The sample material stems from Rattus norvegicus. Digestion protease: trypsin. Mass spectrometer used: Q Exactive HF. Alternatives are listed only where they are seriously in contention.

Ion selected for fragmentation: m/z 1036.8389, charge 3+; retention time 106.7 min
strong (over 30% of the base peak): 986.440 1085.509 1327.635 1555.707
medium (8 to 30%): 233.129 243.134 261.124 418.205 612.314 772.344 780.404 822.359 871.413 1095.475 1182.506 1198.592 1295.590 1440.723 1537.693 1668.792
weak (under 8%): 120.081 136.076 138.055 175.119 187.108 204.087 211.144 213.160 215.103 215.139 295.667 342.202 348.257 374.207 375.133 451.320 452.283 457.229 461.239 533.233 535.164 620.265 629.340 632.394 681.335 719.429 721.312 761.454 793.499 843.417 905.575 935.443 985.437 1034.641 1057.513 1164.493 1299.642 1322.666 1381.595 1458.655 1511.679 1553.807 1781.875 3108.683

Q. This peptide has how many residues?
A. 23 residues.

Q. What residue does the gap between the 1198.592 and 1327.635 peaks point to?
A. gap=129.043; residue=glutamate (E); residue mass=129.043

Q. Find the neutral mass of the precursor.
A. 3107.495 Da. Working: subtract the proton mass 1.00728 from the m/z, then multiply by 3.

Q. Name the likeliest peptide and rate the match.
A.
* [+304.2071]-FC[+57.0215]C[+57.0215]VDVLEILPYLSC[+57.0215]LTTSDQDR [99%]

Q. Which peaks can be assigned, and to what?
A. immonium F (120.08); immonium Y (136.08); y1 (175.12); int. VD-CO (187.11); int. LP (211.14); int. VL (213.16); int. VD (215.10); int. LT (215.14); int. PY-CO (233.13); int. LE (243.13); int. PY (261.12); int. VLE (342.20); int. LPY (374.21); int. C[+57.0215]VD (375.13); y3 (418.21); b1 (452.28); int. DVLE (457.23); int. PYLS (461.24); y4 (533.23); int. C[+57.0215]C[+57.0215]VD (535.16); b2 (612.31); y5 (620.27); y6 (721.31); b3 (772.34); y7 (822.36); a4 (843.42); b4 (871.41); y8 (935.44); b5 (986.44); a6 (1057.51); b6 (1085.51); y9 (1095.48); y10-H2O (1164.49); y10 (1182.51); b7 (1198.59); y11 (1295.59); a8 (1299.64); b8 (1327.64); b9 (1440.72); y12 (1458.66); y13-H2O (1537.69); b10 (1553.81); y13 (1555.71); y14 (1668.79); y15 (1781.88)

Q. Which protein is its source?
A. Mitochondrial antiviral-signaling protein (Mavs, Q66HG9), residues 19 to 41.

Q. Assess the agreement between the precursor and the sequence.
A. Calculation gives m/z 1036.8386, hence an error of +0.3 ppm.

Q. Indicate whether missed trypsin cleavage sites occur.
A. No site was missed.

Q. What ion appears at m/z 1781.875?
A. The peak at m/z 1781.875 is y15: the last 15 residues (ILPYLSCLTTSDQDR), charge 1+.